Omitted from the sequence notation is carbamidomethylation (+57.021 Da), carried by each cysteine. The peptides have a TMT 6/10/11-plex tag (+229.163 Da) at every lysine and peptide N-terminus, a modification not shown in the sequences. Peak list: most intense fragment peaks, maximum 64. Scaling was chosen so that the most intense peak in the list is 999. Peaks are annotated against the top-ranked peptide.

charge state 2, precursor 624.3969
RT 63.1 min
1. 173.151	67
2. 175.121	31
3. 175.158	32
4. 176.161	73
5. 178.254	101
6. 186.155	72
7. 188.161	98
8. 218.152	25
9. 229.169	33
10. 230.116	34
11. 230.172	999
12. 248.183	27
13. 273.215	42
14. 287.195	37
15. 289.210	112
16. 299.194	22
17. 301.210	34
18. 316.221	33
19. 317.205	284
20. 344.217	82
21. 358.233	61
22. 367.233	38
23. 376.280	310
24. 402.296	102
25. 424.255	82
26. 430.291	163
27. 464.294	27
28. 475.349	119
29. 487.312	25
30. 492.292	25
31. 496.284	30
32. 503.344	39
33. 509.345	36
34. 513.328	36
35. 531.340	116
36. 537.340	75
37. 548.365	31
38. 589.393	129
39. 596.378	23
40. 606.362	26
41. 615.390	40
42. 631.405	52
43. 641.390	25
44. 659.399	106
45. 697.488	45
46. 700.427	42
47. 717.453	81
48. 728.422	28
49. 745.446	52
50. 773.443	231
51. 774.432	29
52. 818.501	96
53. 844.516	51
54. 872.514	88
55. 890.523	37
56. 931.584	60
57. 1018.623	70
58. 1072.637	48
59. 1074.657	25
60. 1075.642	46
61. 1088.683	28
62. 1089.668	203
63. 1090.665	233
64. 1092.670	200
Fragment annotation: 230.172: whole tag, 289.210: a1, 317.205: b1, 376.280: y1, 402.296: a2, 430.291: b2, 475.349: y2, 503.344: a3, 513.328: b3-H2O, 531.340: b3, 589.393: y3, 615.390: prec-H2O²⁺, 631.405: a4, 641.390: b4-H2O, 659.399: b4, 700.427: y4-NH3, 717.453: y4, 745.446: a5, 773.443: b5, 818.501: y5, 844.516: a6, 872.514: b6, 931.584: y6
Best hit: SLTQNVK 99%
Modifications: only the fixed ones | Chemical formula: C49[13C]8H100N12[15N]2O16 | Monoisotopic mass: 1246.7651 Da | Error: +11.3 ppm | Intensity explained: 59% | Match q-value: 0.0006 | Observed mass: 1246.779 Da | Peptide ends: one end was not made by the enzyme | Stretches of unproven order: none

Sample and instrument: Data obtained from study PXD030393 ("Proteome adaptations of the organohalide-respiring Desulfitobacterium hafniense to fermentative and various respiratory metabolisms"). Derived from Desulfitobacterium hafniense DCB-2. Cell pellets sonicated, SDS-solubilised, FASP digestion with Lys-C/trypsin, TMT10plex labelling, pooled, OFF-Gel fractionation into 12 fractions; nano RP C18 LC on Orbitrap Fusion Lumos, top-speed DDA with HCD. Sample conditions: strain: DCB-2; material: cells; extract: OFF-Gel peptide fraction; fraction: 12. The enzyme used for digestion was trypsin. MS2 spectra: HCD, acquired on Orbitrap Fusion Lumos.